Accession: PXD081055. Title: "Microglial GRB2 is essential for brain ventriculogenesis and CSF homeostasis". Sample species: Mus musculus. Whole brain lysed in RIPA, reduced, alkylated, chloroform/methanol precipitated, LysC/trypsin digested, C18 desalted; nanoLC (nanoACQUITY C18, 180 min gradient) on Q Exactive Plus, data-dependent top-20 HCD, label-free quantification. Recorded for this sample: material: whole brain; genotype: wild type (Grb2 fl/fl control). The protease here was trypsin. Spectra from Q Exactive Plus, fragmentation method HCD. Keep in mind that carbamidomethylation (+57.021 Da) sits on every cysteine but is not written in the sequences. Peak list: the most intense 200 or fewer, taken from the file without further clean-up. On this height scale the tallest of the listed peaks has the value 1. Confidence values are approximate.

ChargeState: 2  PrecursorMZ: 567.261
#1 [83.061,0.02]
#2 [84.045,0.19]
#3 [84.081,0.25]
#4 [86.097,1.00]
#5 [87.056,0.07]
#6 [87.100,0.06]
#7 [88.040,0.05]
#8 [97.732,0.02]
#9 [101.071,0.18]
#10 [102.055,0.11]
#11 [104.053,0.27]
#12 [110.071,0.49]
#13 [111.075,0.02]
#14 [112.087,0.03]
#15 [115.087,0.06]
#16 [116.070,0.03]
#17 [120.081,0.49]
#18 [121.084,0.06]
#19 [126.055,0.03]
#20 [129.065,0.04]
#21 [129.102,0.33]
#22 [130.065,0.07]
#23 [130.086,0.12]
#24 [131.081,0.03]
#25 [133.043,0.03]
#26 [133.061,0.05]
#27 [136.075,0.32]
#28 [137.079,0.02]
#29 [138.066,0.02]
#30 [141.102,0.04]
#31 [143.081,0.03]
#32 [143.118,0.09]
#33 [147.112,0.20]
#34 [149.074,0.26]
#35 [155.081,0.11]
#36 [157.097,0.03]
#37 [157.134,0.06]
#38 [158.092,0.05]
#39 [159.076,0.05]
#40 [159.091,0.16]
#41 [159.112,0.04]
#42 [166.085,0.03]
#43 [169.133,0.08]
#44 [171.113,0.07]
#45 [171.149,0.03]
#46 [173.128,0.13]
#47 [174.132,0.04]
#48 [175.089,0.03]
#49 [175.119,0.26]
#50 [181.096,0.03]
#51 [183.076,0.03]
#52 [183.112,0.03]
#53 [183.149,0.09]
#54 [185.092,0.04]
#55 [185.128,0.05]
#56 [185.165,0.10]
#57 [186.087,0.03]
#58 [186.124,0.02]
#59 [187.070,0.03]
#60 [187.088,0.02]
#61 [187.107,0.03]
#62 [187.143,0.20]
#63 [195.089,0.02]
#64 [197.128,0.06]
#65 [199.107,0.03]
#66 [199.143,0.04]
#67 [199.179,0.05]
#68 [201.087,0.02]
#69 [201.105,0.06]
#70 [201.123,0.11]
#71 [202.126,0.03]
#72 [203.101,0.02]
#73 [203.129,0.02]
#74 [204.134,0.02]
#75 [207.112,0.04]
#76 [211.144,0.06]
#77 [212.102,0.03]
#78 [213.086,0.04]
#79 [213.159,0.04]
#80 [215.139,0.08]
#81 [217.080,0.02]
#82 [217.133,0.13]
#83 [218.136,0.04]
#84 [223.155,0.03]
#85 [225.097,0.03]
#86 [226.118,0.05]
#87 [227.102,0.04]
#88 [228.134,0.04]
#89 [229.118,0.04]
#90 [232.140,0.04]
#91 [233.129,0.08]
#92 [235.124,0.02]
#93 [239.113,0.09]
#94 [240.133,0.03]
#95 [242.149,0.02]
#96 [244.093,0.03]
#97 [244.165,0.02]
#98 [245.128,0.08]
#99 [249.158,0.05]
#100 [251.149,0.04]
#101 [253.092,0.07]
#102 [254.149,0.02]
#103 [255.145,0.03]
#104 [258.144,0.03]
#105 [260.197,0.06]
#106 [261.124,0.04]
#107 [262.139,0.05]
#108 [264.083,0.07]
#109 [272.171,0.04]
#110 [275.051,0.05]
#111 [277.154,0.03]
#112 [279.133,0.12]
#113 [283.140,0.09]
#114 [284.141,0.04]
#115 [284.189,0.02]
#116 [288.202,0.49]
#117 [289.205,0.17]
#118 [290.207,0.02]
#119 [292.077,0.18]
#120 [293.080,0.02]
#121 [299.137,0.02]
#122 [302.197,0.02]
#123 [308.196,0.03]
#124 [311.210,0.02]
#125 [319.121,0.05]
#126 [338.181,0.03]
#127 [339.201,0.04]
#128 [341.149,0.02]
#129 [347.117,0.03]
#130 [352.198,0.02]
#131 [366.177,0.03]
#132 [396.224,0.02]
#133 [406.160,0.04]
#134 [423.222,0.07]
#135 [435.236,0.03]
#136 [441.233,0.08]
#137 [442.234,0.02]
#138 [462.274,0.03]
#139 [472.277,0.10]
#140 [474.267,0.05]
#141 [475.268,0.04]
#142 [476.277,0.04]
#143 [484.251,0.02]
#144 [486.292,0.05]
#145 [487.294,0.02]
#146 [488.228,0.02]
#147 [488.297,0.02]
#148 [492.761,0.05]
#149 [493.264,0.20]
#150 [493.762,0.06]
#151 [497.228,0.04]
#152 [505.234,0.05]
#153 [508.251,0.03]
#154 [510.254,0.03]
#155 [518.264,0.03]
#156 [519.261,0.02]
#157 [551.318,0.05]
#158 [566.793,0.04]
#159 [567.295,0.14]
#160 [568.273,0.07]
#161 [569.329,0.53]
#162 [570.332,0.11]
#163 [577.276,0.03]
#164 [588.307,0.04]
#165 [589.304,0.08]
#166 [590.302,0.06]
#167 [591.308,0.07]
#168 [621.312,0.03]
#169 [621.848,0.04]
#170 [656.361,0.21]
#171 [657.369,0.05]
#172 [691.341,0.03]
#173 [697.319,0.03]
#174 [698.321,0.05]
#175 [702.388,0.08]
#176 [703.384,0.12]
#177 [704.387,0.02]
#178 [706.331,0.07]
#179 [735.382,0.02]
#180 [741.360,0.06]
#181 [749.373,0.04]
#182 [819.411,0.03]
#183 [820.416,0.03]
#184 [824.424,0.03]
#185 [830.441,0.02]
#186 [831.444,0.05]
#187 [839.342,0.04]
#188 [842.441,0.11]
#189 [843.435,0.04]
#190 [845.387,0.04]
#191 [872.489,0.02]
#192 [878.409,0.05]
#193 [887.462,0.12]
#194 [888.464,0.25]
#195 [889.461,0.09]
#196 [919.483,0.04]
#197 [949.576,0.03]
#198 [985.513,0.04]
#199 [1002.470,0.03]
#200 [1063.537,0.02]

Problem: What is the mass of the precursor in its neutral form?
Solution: Mass (neutral) 1132.507 Da, computed as (m/z − 1.00728) × 2.

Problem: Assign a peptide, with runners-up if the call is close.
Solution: MCWSPPLDK - 99%

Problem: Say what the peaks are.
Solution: 86.097 [immonium L/I]; 569.329 [y5]; 129.102 [y1-18]; 104.053 [immonium M]; 84.081 [immonium K-17]; 656.361 [y6]; 147.112 [y1]; 292.077 [b2]; 159.091 [immonium W]; 130.086 [y1-17]; 570.332 [y5 M+1]; 842.441 [y7]; 472.277 [y4]; 423.222 [internal PPLD]; 264.083 [a2]; 87.100 [immonium L/I M+1]; 551.318 [y5-18]; 657.369 [y6 M+1]; 262.139 [y2]; 88.040 [immonium D]; 133.043 [immonium C(cam)]; 1002.470 [y8]; 308.196 [internal PPL]; 824.424 [y7-18]; 293.080 [b2 M+1]

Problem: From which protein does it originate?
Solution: Glutaminase kidney isoform, mitochondrial (Gls, D3Z7P3), residues 504 to 512.